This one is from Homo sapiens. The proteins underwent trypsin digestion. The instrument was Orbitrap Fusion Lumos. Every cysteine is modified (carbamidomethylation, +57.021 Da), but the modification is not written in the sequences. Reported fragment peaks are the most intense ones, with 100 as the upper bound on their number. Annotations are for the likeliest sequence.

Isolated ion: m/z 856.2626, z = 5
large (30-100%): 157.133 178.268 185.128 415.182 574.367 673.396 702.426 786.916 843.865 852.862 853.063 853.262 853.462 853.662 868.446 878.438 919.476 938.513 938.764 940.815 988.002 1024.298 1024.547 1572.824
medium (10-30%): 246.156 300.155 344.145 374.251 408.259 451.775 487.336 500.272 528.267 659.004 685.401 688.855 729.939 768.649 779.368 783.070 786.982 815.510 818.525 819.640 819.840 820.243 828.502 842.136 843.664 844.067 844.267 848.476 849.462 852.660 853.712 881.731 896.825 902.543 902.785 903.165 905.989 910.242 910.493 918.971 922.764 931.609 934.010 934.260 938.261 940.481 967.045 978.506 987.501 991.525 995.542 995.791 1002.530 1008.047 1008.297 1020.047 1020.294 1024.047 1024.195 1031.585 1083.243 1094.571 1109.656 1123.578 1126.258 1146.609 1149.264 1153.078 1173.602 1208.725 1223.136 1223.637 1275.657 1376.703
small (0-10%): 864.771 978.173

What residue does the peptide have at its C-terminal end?
Arginine (R).

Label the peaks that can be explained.
246.156 is y2 +AR, 374.251 is y3 +K, 487.336 is y4 +L, 574.367 is y5 +S, 702.426 is y6 +Q, 815.510 is y7 +L, 408.259 is y7(2+), 902.543 is y8 +S, 451.775 is y8(2+), 1031.585 is y9 +E, 1146.609 is y10 +D, 1275.657 is y11 +E, 1376.703 is y12 +T, 688.855 is y12(2+), 1572.824 is y14 +PV, 786.916 is y14(2+), 868.446 is y15(2+) +Y, 918.971 is y16(2+) +T, 987.501 is y17(2+) +H, 1094.571 is y19(2+) +TI, 1173.602 is y21(2+) +TG, 1223.136 is y22(2+) +V, 864.771 is y23(3+) +M[Oxidation], 902.785 is y24(3+) +N, 940.481 is y25(3+) +L, 978.173 is y26(3+) +I, 185.128 is b2 +AL, 300.155 is b3 +D, 415.182 is b4 +D, 528.267 is b5 +I, 1109.656 is b10, 1208.725 is b11 +V, 673.396 is b12(2+) +H, 729.939 is b13(2+) +I, 685.401 is y6-NH3, 157.133 is a2, 500.272 is a5, 852.660 is parent-H2O(5+), 852.862 is parent-NH3(5+), 344.145 is internal LDD, 853.063 is parent-NH3(5+) 13C, 853.262 is parent-NH3(5+) 13C2, 853.462 is parent-NH3(5+) 13C3, 919.476 is y16(2+) 13C, 940.815 is y25(3+) 13C, 978.506 is y26(3+) 13C, 988.002 is y17(2+) 13C, 1223.637 is y22(2+) 13C

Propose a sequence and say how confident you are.
ALDDILNLKLVHILNM[Oxidation]VTGTIHTYPVTEDESLQSLKAR
Reliability: 99%

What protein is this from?
Inhibitor of nuclear factor kappa-B kinase subunit beta (IKBKB, O14920), residues 302 to 339.